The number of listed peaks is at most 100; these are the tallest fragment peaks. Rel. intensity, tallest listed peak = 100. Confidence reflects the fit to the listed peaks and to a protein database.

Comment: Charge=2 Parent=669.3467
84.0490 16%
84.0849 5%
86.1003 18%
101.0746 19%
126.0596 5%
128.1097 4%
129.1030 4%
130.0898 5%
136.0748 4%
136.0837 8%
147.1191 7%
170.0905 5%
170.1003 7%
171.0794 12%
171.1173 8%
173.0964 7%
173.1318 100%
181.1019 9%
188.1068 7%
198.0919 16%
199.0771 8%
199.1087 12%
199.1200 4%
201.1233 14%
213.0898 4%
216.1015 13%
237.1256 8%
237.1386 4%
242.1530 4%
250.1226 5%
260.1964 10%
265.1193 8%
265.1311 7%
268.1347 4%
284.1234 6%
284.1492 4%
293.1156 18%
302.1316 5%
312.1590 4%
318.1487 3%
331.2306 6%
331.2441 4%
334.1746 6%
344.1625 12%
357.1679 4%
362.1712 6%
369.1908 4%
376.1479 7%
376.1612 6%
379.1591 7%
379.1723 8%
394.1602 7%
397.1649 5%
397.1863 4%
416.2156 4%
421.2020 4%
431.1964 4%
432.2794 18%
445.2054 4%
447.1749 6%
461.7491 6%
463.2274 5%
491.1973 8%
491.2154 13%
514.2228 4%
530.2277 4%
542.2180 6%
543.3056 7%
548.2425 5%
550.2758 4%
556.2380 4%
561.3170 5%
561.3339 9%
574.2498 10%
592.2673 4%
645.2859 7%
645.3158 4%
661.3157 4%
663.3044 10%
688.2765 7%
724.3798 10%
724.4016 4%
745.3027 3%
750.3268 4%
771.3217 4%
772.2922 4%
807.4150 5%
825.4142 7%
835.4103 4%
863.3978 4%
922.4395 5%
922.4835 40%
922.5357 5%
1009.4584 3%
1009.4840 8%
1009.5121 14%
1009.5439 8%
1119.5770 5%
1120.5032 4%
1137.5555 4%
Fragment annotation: 260.20 y2 +LK; 331.23 y3 +A; 432.28 y4 +T; 561.32 y5 +E; 724.38 y6 +Y; 922.48 y8 +PT; 461.75 y8 2+; 1009.51 y9 +S; 1137.56 y10 +Q; 201.12 b2 +SI; 416.22 b4 +QS; 129.10 y1-H2O; 543.31 y5-H2O; 807.42 y7-H2O; 1119.58 y10-H2O; 312.16 b3-NH3; 173.13 a2; 284.12 internal ETA-H2O; 302.13 internal ETA; 362.17 internal PTY; 376.15 internal TYE-H2O; 394.16 internal TYE; 136.07 imm Y
Peptide: SIQSPTYETALK (99%)
Error: -6.4 ppm
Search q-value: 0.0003
Organism: Helicobacter pylori
Observed mass: 1336.679 Da
Stretches of unproven order: S1-I2, P5-T6, L11-K12

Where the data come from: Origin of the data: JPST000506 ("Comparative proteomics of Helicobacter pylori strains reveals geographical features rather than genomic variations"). Sample conditions: organism: Helicobacter pylori. Protein cleavage by trypsin.